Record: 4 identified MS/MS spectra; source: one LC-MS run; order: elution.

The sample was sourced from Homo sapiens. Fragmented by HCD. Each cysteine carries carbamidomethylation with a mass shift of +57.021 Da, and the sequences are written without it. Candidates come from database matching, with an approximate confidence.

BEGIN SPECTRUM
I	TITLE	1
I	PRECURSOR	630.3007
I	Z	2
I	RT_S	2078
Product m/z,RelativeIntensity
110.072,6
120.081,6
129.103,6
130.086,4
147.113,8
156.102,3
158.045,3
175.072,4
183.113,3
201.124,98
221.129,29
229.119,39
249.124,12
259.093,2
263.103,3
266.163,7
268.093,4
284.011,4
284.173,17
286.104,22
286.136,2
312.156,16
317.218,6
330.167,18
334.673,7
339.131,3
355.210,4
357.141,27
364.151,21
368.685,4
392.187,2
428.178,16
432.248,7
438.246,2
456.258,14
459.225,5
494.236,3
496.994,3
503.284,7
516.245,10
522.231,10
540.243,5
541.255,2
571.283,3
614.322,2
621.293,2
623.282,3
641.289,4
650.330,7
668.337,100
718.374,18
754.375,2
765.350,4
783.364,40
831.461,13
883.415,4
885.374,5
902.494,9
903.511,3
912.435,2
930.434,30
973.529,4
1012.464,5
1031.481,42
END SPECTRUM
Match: DITFDPDTAHK
Posterior probability: 0.99
Precursor mass error: +3.1 ppm
Explained intensity: 74%
Bond coverage: 9 of 10
Annotation:
110.072,immonium H
120.081,immonium F
129.103,y1-H2O
130.086,y1-NH3
147.113,y1
201.124,a2
221.129,int TF-CO
229.119,b2
249.124,int TF
263.103,int FD
266.163,y2-H2O
284.173,y2
312.156,b3-H2O
330.167,b3
334.673,y6^2+
355.210,y3
364.151,int TFD
392.187,y7^2+
438.246,y4-H2O
456.258,y4
459.225,b4-H2O
516.245,y9^2+
522.231,int PDTAH
571.283,y5
621.293,precursor-H2O^2+
650.330,y6-H2O
668.337,y6
765.350,y7-H2O
783.364,y7
930.434,y8
1031.481,y9

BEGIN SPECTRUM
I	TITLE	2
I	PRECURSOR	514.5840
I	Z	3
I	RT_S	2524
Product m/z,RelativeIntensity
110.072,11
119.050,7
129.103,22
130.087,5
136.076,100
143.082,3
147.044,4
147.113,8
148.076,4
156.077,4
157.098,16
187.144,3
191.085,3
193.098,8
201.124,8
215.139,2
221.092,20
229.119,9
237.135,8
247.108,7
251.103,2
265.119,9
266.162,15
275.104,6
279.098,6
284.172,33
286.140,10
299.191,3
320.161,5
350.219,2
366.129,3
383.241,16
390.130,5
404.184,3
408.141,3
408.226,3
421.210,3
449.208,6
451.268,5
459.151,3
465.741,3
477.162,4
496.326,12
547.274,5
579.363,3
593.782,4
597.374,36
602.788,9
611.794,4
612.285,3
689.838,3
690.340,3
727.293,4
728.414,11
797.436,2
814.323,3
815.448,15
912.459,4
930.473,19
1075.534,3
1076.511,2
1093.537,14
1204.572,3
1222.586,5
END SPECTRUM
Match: YGVEYDSMTLVHK
Posterior probability: 0.99
Precursor mass error: +4.5 ppm
Explained intensity: 89%
Bond coverage: 12 of 12
Annotation:
110.072,immonium H
129.103,y1-H2O
130.087,y1-NH3
136.076,immonium Y
147.113,y1
157.098,int GV
187.144,int TL-CO
193.098,a2
201.124,int VE-CO
215.139,int TL
221.092,b2
229.119,int VE
237.135,int VH
251.103,int YD-CO
266.162,y2-H2O
279.098,int YD
284.172,y2
286.140,int GVE
299.191,y5^2+
320.161,b3
350.219,int LVH
366.129,int YDS
383.241,y3
390.130,int EYD-H2O
408.141,int EYD
408.226,y7^2+
421.210,a4
449.208,b4
451.268,int TLVH
465.741,y8^2+
496.326,y4
547.274,y9^2+
579.363,y5-H2O
597.374,y5
602.788,y10-H2O^2+
611.794,y10^2+
689.838,y12^2+
690.340,y12^2+ isotope
727.293,b6
728.414,y6
797.436,y7-H2O
814.323,b7
815.448,y7
912.459,y8-H2O
930.473,y8
1075.534,y9-H2O
1076.511,y9-NH3
1093.537,y9
1204.572,y10-H2O
1222.586,y10

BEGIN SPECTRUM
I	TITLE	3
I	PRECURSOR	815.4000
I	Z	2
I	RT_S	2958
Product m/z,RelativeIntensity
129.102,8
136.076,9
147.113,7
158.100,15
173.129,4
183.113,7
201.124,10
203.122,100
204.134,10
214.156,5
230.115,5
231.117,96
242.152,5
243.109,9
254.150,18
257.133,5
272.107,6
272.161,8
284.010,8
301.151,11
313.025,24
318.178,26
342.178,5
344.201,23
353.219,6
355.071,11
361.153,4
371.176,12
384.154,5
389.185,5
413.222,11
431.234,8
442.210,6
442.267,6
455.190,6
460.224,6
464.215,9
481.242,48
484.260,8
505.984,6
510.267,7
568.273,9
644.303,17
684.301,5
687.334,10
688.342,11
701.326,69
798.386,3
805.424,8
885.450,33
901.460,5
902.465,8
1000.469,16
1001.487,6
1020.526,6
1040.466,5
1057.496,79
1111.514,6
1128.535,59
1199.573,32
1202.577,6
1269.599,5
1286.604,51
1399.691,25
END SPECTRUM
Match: MVLSAAGDALGYYNGK
Posterior probability: 0.99
Precursor mass error: -0.9 ppm
Explained intensity: 79%
Bond coverage: 13 of 15
Annotation:
129.102,y1-H2O
136.076,immonium Y
147.113,y1
173.129,int LS-CO
183.113,int LS-H2O
201.124,int LS
203.122,a2
204.134,y2
230.115,int SAA
231.117,b2
242.152,int ALG
254.150,int LSA-H2O
272.161,int LSA
301.151,y3-NH3
318.178,y3
344.201,b3
384.154,int GYY
413.222,b4-H2O
431.234,b4
464.215,y4-NH3
481.242,y4
484.260,b5-H2O
644.303,y5
684.301,y6-NH3
701.326,y6
798.386,b9-H2O
885.450,y8
1000.469,y9
1040.466,y10-NH3
1057.496,y10
1111.514,y11-NH3
1128.535,y11
1199.573,y12
1286.604,y13
1399.691,y14

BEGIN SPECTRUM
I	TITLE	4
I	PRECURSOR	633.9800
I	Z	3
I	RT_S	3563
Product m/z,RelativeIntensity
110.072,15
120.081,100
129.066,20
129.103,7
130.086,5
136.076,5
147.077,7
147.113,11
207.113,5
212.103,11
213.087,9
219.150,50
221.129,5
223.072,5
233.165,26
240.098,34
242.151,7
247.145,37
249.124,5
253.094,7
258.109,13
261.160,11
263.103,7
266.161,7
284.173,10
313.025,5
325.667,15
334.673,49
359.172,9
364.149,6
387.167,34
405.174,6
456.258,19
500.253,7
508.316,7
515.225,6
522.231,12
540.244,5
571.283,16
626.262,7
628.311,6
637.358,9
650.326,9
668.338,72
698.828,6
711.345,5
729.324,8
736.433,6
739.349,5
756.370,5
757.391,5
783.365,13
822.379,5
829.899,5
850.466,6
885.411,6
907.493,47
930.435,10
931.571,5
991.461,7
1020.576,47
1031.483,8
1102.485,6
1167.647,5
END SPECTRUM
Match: LQYVHDITFDPDTAHK
Posterior probability: 0.99
Precursor mass error: +1.0 ppm
Explained intensity: 50%
Bond coverage: 11 of 15
Annotation:
110.072,immonium H
120.081,immonium F
129.103,y1-H2O
130.086,y1-NH3
136.076,immonium Y
147.113,y1
213.087,int DP
221.129,int TF-CO
242.151,b2
249.124,int TF
253.094,int HD
263.103,int FD
266.161,y2-H2O
284.173,y2
325.667,y6-H2O^2+
334.673,y6^2+
364.149,int TFD
456.258,y4
515.225,int YVHD
522.231,int PDTAH
571.283,y5
628.311,precursor-NH3^3+
650.326,y6-H2O
668.338,y6
698.828,y12^2+
739.349,b6-NH3
756.370,b6
783.365,y7
829.899,y14^2+
885.411,y15-NH3^2+
930.435,y8
1031.483,y9